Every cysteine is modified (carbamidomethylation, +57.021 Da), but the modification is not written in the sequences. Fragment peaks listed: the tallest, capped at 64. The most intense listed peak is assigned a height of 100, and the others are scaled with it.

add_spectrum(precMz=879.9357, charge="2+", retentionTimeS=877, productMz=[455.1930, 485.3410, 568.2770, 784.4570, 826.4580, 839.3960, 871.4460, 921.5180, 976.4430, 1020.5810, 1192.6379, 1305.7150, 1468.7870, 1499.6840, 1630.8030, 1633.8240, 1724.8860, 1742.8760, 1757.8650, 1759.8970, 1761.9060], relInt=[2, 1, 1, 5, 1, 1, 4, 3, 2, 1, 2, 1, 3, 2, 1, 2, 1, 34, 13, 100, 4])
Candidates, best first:
- GALGGEDTGIVTHEQFK - 0.60
Observed mass: 1757.857 Da
Ions assigned:
871.4460 y7-NH3
1499.6840 y14-H2O
1630.8030 y15

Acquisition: Source species: Mus musculus. Sample details: extract: BONCAT-labelled protein enrichment (DBCO beads). Proteins were cut into peptides with trypsin. Recorded on timsTOF Pro.